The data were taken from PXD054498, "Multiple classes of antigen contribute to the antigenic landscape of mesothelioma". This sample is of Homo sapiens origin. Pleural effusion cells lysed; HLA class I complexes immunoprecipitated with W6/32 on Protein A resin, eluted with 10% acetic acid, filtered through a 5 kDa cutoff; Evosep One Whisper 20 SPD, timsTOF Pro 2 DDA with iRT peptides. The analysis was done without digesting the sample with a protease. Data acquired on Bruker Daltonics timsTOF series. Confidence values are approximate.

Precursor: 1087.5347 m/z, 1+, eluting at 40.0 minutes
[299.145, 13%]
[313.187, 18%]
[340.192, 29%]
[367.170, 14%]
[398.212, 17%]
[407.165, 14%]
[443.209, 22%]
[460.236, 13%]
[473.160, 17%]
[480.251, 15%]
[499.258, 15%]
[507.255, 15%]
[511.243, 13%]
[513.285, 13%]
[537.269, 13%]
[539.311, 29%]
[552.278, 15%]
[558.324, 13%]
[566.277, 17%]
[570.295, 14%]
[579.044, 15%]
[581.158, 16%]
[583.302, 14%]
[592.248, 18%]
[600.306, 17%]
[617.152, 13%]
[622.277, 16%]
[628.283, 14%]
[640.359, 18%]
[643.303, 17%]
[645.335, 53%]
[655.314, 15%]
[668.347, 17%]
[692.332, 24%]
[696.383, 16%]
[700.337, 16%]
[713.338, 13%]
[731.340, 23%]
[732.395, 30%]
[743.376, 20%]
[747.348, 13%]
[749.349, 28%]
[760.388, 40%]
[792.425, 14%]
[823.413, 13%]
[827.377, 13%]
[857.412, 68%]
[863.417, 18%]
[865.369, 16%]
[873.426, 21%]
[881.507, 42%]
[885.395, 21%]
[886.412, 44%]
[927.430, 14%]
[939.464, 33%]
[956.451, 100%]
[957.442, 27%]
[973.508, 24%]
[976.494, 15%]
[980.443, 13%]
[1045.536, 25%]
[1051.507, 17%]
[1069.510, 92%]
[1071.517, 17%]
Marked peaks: y3 +HAL (340.192), y6 +FTG (645.335), y7 +D (760.388), y8 +I (873.426), b4 (443.209), b8 (885.395), b9 +A (956.451), y5-H2O (480.251), a8 (857.412), precursor-H2O (1069.510), int. TGHA (367.170), b9 M+1 (957.442)
Top candidate: DVIDFTGHAL (95%)
Elemental formula: C49H74N12O16
Matched intensity: 35%
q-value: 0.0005
Measured neutral mass: 1086.527 Da